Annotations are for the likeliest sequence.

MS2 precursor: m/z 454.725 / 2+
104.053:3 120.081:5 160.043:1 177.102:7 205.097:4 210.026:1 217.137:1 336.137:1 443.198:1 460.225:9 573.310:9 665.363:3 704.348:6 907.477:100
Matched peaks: 460.225 (y4+); 573.310 (y5+ +I); 704.348 (y6+ +M); 205.097 (b2+ +GF); 336.137 (b3+ +M); 443.198 (y4-NH3+); 177.102 (a2+); 104.053 (M immonium); 120.081 (F immonium)
Matches:
- GFMINGNR - 0.90
Modifications: none | Calculated mass: 907.4334 Da | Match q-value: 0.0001 | Protein: NADH dehydrogenase [ubiquinone] 1 alpha subcomplex assembly factor 3 (NDUFAF3, Q9BU61) | Neutral mass: 907.435 Da

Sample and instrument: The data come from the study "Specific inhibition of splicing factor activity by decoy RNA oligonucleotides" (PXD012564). The sample was obtained from Homo sapiens. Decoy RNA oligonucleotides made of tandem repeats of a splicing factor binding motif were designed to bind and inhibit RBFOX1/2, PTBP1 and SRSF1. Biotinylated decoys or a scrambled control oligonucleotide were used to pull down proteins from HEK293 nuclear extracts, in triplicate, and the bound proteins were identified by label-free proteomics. Experimental condition: strain: HEK293; material: nuclear extract; extract: biotinylated RNA oligonucleotide pull-down. Proteins were subjected to digestion with trypsin. The data come from Q Exactive. Charge deconvolution was applied to those fragments whose charge was readable.